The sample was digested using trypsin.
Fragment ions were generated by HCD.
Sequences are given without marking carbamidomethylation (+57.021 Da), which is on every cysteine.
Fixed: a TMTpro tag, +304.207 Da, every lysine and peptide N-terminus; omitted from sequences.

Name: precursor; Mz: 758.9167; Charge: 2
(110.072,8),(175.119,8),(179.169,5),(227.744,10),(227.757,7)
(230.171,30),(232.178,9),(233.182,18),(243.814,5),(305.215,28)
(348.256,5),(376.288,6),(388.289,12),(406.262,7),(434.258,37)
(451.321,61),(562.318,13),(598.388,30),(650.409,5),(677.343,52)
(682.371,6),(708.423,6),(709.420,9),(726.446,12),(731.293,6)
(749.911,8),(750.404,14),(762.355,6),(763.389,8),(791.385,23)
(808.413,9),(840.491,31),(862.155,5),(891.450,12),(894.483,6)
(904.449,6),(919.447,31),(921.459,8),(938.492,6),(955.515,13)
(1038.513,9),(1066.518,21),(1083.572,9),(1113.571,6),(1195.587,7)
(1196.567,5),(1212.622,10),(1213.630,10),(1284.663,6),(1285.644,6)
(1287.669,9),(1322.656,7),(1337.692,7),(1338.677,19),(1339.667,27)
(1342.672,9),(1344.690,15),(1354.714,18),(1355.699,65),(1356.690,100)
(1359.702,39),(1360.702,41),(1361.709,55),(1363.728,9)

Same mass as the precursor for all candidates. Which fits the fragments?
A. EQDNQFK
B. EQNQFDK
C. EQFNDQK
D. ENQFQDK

(A)

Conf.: firm
Annotation: y1 451.321, b3 677.343, b1 434.258, b5 919.447, y4 840.491, y2 598.388, intact tag 305.215, b4 791.385, b6 1066.518, parent-NH3 2+ 750.404, b2 562.318, y5 955.515, a5 891.450, y3 726.446, y3-NH3 709.420, y6 1083.572, a6 1038.513, a4 763.389, parent-H2O 2+ 749.911, a1 406.262, y5-NH3 938.492